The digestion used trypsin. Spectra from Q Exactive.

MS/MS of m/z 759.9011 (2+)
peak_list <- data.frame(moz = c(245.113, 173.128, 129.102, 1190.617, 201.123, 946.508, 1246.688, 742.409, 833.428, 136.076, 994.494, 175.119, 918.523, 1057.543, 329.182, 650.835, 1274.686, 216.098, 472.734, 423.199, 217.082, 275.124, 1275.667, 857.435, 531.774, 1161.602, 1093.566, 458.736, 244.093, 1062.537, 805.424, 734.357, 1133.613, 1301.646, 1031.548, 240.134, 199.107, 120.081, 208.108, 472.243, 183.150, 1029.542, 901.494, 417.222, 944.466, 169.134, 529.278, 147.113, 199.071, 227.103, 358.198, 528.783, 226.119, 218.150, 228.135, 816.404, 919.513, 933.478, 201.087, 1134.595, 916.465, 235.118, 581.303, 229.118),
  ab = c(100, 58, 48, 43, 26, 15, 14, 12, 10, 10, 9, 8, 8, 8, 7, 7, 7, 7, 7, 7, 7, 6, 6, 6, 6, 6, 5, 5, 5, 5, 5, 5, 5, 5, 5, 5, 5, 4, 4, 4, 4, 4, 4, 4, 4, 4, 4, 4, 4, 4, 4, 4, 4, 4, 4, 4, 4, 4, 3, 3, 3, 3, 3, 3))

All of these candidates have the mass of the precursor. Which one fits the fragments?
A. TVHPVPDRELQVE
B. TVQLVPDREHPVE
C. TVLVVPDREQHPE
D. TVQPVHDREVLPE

D

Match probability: 99%
Fragment ions:
m/z 173.13: a2+
m/z 201.12: b2+
m/z 226.12: internal QP
m/z 227.10: y2-H2O+
m/z 228.14: internal VQ
m/z 229.12: internal EV
m/z 245.11: y2+
m/z 329.18: b3+
m/z 358.20: y3+
m/z 458.74: b8-NH3++
m/z 531.77: b9++
m/z 581.30: b10++
m/z 650.84: y11-H2O++
m/z 734.36: internal PVHDRE
m/z 742.41: y6+
m/z 857.44: y7+
m/z 916.47: b8-NH3+
m/z 994.49: y8+
m/z 1062.54: b9+
m/z 1093.57: y9+
m/z 1133.61: a10+
m/z 1161.60: b10+
m/z 1190.62: y10+
m/z 1246.69: a11+
m/z 1274.69: b11+
m/z 1301.65: y11-NH3+